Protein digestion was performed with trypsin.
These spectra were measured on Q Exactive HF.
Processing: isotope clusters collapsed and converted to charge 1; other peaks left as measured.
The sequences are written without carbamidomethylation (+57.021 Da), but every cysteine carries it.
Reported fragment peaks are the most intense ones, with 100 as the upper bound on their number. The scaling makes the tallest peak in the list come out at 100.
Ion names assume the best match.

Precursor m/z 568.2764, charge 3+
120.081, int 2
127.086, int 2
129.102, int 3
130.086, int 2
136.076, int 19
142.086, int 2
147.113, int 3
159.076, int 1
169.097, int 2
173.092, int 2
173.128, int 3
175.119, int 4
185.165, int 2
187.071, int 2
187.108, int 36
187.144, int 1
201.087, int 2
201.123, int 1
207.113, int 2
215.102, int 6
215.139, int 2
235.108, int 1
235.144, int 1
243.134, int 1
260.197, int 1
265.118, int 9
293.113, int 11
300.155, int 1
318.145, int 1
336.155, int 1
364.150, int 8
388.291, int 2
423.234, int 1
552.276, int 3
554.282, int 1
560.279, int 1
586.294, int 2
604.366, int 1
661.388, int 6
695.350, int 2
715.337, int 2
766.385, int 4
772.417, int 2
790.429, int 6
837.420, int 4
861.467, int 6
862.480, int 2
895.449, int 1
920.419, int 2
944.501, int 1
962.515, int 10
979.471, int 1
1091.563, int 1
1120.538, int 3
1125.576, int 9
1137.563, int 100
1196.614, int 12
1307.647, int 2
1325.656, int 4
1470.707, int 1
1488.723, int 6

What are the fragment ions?
y1 +K = 147.113 | y2 +I = 260.197 | y3 +K = 388.291 | y5 +TD = 604.366 | y6 +G = 661.388 | y7 +E = 790.429 | y8 +A = 861.467 | y9 +T = 962.515 | y10 +Y = 1125.576 | y11 +A = 1196.614 | y12 +E = 1325.656 | y13 +Y = 1488.723 | b2 +DV = 215.102 | y1-H2O = 129.102 | y1-NH3 = 130.086 | y7-H2O = 772.417 | y9-H2O = 944.501 | y10-H2O²⁺ = 554.282 | y12-H2O = 1307.647 | y13-H2O = 1470.707 | a2 = 187.108 | GT internal = 159.076 | TA internal = 173.092 | EG internal = 187.071 | EA internal = 201.087 | AY-CO internal = 207.113 | AY internal = 235.108 | YT internal = 265.118 | YE internal = 293.113 | AYT-H2O internal = 318.145 | AYT internal = 336.155 | YEA internal = 364.150 | Imm-Y = 136.076

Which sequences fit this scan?
  DVYEAYTAEGTDKIK - 99%

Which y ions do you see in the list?
y1, y2, y3, y5, y6, y7, y8, y9, y10, y11, y12 and y13.

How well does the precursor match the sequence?
The mass error is -1.4 ppm, as the calculated m/z is 568.2772.

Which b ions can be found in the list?
b2.